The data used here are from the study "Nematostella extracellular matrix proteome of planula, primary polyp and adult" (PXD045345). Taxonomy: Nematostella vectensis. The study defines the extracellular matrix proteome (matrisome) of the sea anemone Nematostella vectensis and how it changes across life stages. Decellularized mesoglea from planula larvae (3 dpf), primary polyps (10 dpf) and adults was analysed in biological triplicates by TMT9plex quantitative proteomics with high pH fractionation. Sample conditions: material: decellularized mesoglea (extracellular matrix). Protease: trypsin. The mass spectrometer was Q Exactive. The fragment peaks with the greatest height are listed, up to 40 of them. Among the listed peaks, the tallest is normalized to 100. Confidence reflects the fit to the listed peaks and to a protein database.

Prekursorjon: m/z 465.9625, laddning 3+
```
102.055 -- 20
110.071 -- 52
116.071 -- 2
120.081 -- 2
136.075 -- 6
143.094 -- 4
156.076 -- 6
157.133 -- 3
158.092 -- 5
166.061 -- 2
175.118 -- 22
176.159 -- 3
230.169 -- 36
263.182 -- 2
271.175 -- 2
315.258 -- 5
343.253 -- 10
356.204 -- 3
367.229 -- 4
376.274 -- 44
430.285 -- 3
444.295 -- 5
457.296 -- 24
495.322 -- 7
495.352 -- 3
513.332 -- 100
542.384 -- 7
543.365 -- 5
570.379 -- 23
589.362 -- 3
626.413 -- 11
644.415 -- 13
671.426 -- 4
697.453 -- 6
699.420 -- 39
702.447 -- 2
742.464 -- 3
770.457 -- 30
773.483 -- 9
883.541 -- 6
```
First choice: (tmt)-INLEAIHK(tmt)
Match probability: 99%
Mods: a TMT 6/10/11-plex tag on the N-terminus and a TMT 6/10/11-plex tag on K8
Molecular formula: C58[13C]8H112N14[15N]2O16
Monoisotopic mass: 1394.8651 Da
Precursor mass error: +0.4 ppm
Cleavages seen: 7 of 7
Species: Nematostella vectensis
Measured neutral mass: 1394.866 Da
Matched peaks: 513.332 y2, 110.071 H immonium, 376.274 y1, 699.420 b4, 230.169 intact tag, 770.457 b5, 457.296 b2, 570.379 b3, 102.055 E immonium, 626.413 y3, 343.253 b1, 542.384 a3, 495.322 y2-H2O, 697.453 y4, 883.541 b6, 315.258 a1, 671.426 a4, 742.464 a5